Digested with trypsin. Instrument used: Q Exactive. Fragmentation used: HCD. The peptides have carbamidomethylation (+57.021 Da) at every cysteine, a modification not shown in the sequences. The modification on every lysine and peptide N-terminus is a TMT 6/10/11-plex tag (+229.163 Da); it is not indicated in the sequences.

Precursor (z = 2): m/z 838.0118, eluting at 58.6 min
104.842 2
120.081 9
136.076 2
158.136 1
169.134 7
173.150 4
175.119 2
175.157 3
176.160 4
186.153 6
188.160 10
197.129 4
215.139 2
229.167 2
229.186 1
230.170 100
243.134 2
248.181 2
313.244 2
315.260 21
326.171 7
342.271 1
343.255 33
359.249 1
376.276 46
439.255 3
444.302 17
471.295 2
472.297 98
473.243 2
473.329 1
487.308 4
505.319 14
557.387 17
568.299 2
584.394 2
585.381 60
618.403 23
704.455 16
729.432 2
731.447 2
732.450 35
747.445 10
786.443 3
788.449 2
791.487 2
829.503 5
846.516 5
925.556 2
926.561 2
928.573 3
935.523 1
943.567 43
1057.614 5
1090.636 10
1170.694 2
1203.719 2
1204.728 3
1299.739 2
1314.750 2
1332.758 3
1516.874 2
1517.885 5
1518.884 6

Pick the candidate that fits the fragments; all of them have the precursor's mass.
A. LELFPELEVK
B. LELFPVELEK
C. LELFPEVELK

It's B: LELFPVELEK. b and y ions matched to peaks: 12 for A, 18 for B and 14 for C.

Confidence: 99%
Peak annotations: 376.28: y1 +K | 505.32: y2 +E | 618.40: y3 +L | 747.45: y4 +E | 846.52: y5 +V | 943.57: y6 +P | 1090.64: y7 +F | 1203.72: y8 +L | 1332.76: y9 +E | 343.26: b1 +L | 472.30: b2 +E | 585.38: b3 +L | 732.45: b4 +F | 829.50: b5 +P | 928.57: b6 +V | 1057.61: b7 +E | 1170.69: b8 +L | 1299.74: b9 +E | 359.25: y1-NH3 | 487.31: y2-H2O | 729.43: y4-H2O | 925.56: y6-H2O | 1314.75: y9-H2O | 315.26: a1 | 444.30: a2 | 557.39: a3 | 704.46: a4 | 169.13: internal PV-CO | 197.13: internal PV | 215.14: internal EL-CO | 243.13: internal EL | 326.17: internal PVE | 439.26: internal PVEL | 473.24: internal FPVE | 568.30: internal PVELE | 120.08: Imm-F | 230.17: cleaved tag | 926.56: y6-H2O isotope